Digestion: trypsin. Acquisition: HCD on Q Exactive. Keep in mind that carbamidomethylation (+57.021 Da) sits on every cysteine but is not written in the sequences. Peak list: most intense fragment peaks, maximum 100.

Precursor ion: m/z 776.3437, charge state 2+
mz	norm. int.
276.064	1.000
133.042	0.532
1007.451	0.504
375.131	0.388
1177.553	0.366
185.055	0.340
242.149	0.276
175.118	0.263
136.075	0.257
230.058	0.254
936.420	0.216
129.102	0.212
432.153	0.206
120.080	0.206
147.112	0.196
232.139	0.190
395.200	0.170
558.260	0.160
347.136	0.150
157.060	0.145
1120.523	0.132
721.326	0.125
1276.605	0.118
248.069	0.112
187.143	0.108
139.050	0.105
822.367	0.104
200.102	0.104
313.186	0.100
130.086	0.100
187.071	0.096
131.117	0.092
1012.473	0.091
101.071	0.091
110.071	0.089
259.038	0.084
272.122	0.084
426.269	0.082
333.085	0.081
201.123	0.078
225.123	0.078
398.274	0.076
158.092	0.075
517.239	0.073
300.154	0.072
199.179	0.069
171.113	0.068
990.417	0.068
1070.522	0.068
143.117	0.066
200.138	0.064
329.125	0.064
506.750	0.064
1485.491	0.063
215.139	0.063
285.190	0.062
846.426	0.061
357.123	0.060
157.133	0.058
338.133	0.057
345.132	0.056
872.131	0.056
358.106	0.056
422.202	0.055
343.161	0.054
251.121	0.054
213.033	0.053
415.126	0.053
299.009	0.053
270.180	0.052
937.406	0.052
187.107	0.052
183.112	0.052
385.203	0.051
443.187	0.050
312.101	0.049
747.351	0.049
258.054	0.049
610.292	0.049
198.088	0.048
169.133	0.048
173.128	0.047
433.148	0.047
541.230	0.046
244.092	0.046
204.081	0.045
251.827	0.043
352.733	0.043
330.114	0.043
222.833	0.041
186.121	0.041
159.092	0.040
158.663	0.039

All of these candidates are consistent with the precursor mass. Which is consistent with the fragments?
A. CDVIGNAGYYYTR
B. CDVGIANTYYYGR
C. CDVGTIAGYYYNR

The answer is CDVGIANTYYYGR, option B.

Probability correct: 99%
Peak labels: a1 133.042; imm. Y 136.075; int(GI-CO) 143.117; y1-NH3 158.092; int(GI) 171.113; y1 175.118; y2 232.139; int(GIA) 242.149; a2 248.069; b2-H2O 258.054; int(VGI) 270.180; int(DVG) 272.122; b2 276.064; a3 347.136; b3-H2O 357.123; b3 375.131; int(DVGI) 385.203; y3 395.200; b4 432.153; y4-NH3 541.230; y4 558.260; y5 721.326; y6 822.367; y7 936.420; y8-NH3 990.417; y8 1007.451; y9 1120.523; y10 1177.553; y11 1276.605